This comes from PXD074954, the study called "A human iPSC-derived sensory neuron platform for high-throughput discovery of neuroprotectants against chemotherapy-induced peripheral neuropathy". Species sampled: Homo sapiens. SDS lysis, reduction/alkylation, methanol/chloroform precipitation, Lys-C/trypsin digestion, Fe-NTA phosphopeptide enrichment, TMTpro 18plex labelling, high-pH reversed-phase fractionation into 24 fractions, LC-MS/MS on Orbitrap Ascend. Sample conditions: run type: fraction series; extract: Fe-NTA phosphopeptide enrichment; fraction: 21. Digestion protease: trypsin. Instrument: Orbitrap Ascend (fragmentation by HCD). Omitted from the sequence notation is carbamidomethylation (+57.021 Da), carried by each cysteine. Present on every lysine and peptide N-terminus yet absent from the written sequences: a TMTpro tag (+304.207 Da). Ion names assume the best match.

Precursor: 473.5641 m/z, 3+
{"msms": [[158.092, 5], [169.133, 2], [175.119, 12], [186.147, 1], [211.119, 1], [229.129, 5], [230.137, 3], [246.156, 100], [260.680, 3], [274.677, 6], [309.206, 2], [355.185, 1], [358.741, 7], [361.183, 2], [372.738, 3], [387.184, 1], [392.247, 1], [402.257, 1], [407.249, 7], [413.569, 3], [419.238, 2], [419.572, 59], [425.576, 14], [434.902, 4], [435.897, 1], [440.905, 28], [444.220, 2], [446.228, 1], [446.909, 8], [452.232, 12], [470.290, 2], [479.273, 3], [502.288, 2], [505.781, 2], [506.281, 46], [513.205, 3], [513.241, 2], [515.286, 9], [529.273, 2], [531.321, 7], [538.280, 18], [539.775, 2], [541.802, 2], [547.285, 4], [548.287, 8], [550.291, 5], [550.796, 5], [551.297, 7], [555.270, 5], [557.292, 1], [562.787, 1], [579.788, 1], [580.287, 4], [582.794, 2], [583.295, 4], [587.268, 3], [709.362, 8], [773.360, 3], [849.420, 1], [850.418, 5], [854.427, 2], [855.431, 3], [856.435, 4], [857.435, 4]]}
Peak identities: y1 +R 175.119 | y2 +A 246.156 | y3 +D 361.183 | b1 +S 392.247 | b2++ +R 274.677 | b4++ +PV 372.738 | b7++ +S(ph)M(ox)D 587.268 | y1-NH3 158.092 | y2-NH3 229.129 | y4-CH4SO 444.220 | y7-H3PO4 773.360 | y7-H3PO4++ 387.184 | b2-NH3 531.321 | b5-H3PO4++ 407.249 | b7-H3PO4++ 538.280 | parent-H3PO4+++ 440.905 | parent-CH4SO+++ 452.232
First choice: SRPVS(ph)M(ox)DAR (almost certain, 99%)
Calculated monoisotopic mass: 1417.6710 Da; Precursor error: -0.3 ppm; Share of listed intensity explained: 45%; Cleavages seen: 6 of 8; Protein: Serine/threonine-protein kinase 10 (STK10, O94804); Organism: Homo sapiens; Measured neutral mass: 1417.670 Da; Order taken from the database: P3-V4, S5-M6